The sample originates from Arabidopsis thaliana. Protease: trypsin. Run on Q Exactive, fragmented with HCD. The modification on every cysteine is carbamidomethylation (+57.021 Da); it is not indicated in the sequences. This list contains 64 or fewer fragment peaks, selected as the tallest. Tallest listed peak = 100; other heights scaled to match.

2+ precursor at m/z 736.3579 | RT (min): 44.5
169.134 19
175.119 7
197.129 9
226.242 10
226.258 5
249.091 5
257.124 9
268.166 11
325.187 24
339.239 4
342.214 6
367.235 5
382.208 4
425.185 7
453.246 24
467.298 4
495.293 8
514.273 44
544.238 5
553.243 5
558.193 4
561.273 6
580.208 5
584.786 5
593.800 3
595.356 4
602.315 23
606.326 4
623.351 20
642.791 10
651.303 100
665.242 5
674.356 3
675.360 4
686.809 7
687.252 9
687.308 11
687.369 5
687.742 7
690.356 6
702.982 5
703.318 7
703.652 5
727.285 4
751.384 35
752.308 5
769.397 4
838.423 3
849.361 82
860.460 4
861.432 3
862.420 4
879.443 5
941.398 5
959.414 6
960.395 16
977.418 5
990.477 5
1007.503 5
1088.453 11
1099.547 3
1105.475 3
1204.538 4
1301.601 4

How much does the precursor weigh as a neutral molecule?
1470.701 Da. Working: subtract the proton mass 1.00728 from the m/z, then multiply by 2.

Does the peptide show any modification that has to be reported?
Yes, the peptide carries phosphorylation on T9.

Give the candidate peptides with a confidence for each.
GLPVQQPGT(+79.97)PNQR - 0.99

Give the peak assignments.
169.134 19 PV-CO internal
175.119 7 y1
197.129 9 PV internal
226.242 10 unassigned
226.258 5 unassigned
249.091 5 unassigned
257.124 9 QQ internal
268.166 11 b3
325.187 24 PVQ internal
339.239 4 a4
342.214 6 unassigned
367.235 5 b4
382.208 4 unassigned
425.185 7 y7 2+
453.246 24 PVQQ internal
467.298 4 a5
495.293 8 b5
514.273 44 y4
544.238 5 y9-H2O 2+
553.243 5 y9 2+
558.193 4 unassigned
561.273 6 unassigned
580.208 5 unassigned
584.786 5 unassigned
593.800 3 unassigned
595.356 4 a6
602.315 23 y11-H3PO4 2+
606.326 4 b6-NH3
623.351 20 b6
642.791 10 y11-NH3 2+
651.303 100 y11 2+
665.242 5 unassigned
674.356 3 unassigned
675.360 4 unassigned
686.809 7 unassigned
687.252 9 unassigned
687.308 11 unassigned
687.369 5 precursor-H3PO4 2+
687.742 7 unassigned
690.356 6 unassigned
702.982 5 unassigned
703.318 7 unassigned
703.652 5 unassigned
727.285 4 unassigned
751.384 35 y7-H3PO4
752.308 5 y6
769.397 4 unassigned
838.423 3 unassigned
849.361 82 y7
860.460 4 b9-H3PO4
861.432 3 unassigned
862.420 4 unassigned
879.443 5 y8-H3PO4
941.398 5 unassigned
959.414 6 y8-H2O
960.395 16 y8-NH3
977.418 5 y8
990.477 5 unassigned
1007.503 5 y9-H3PO4
1088.453 11 y9-NH3
1099.547 3 unassigned
1105.475 3 y9
1204.538 4 y10
1301.601 4 y11

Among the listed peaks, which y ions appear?
y1, y4, y6, y7, y8, y9, y10 and y11.

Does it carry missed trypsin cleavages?
There are none.

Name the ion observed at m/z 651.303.
The signal at m/z 651.303 is annotated y11 2+: the last 11 residues (PVQQPGTPNQR), charge 2+.